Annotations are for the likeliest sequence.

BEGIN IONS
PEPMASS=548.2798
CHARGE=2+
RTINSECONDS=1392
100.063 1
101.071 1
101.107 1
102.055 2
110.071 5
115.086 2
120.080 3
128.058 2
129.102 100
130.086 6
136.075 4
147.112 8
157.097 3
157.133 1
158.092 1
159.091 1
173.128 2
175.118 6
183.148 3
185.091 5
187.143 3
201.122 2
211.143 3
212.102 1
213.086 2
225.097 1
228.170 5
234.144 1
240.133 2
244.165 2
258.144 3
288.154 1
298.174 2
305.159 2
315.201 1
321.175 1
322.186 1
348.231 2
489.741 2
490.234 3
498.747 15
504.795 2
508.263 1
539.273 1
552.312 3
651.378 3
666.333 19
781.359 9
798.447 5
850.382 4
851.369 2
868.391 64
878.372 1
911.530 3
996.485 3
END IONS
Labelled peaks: 175.118 [y1], 322.186 [y2], 508.263 [y3], 305.159 [y4^2+], 666.333 [y5], 781.359 [y6], 868.391 [y7], 996.485 [y8], 498.747 [y8^2+], 228.170 [b2], 315.201 [b3], 158.092 [y1-17], 850.382 [y7-18], 851.369 [y7-17], 489.741 [y8-18^2+], 490.234 [y8-17^2+], 211.143 [b2-17], 298.174 [b3-17], 539.273 [prec-18^2+], 101.107 [K immonium], 120.080 [F immonium], 159.091 [W immonium]
Sequence: VKSDGTWFR, probability 99%
Elemental formula: C50H74N14O14 | Intensity explained: 45% | Bond coverage: 8 of 8 | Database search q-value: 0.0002 | Observed mass: 1094.545 Da

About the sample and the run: Protease: trypsin. Acquisition was done on Q Exactive HF-X.